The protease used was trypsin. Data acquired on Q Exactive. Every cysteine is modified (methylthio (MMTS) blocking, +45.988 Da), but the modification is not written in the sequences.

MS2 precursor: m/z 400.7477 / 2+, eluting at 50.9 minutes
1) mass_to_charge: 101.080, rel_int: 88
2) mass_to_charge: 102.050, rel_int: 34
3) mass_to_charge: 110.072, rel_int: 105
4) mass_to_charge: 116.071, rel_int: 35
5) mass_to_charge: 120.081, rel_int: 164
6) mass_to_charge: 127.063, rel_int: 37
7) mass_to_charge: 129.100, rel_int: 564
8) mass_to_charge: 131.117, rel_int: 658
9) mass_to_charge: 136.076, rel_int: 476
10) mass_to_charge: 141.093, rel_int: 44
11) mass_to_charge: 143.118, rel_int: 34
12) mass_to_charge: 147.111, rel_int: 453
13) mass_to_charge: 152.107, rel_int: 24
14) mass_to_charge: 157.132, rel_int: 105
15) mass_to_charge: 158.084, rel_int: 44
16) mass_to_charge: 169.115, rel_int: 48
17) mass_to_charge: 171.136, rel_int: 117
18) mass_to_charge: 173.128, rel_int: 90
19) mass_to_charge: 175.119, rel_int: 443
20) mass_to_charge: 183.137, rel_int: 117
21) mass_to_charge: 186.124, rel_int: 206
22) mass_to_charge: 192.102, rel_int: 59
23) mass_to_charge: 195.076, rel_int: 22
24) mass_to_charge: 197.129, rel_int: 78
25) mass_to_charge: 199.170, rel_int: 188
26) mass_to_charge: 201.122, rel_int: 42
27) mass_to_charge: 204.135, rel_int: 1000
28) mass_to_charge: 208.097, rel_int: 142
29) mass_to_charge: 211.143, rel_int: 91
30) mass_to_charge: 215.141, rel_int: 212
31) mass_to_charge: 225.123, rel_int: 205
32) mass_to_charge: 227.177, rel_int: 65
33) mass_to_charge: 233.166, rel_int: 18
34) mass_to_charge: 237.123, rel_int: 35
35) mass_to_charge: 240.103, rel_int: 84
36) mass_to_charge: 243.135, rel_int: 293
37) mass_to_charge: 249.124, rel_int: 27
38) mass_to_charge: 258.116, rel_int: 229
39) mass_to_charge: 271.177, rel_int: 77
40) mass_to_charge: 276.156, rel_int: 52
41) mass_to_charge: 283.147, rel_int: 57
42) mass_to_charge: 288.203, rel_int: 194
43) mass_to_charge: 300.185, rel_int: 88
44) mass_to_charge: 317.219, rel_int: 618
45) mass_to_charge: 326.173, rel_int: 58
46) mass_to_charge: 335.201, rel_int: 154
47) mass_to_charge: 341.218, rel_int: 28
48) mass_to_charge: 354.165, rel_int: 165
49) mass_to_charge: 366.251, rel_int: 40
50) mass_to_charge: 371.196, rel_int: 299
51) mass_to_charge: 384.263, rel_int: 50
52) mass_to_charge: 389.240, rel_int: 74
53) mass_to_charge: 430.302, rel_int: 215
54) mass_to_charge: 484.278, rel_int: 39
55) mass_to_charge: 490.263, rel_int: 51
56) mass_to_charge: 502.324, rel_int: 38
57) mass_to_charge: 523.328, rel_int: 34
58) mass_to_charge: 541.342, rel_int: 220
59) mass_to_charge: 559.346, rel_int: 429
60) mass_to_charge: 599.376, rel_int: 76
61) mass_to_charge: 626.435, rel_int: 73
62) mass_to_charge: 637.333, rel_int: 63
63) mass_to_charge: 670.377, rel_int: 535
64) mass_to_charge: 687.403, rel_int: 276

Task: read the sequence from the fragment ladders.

A neutral mass of 799.481 Da follows from the precursor at m/z 400.7477 with charge 2+.

Start at 19.018 (water plus a proton) and follow the y series from the C-terminus:
y1 147.111: +128.093 = K
y2 204.135: +57.024 = G
y3 317.219: +113.084 = L/I
y4 430.302: +113.083 = L/I
y5 559.346: +129.044 = E
y6 687.403: +128.057 = Q
Remainder from the last y ion to MH+: 113.09 = L/I

The b ladder begins at 1.007 (a proton) and is read from the N-terminus:
b? 371.196: +370.189 = an unresolved gap
b? 484.278: +113.082 = L/I
What remains between the final b ion and the whole peptide (MH+, less water)? 298.20 = an unresolved gap

The matched peptide reads LQELLGK and has a calculated mass of 799.480 Da. These steps cannot tell L from I.

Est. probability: 95%
Peaks accounted for: y2 (204.14) | y3 (317.22) | y6-NH3 (670.38) | y1 (147.11) | y5 (559.35) | b3 (371.20) | EL internal (243.14) | y6 (687.40) | y4 (430.30) | EL-CO internal (215.14) | y2-H2O (186.12) | b2-NH3 (225.12) | b3-NH3 (354.17) | y6-H2O++ (335.20) | LL internal (227.18) | b4 (484.28)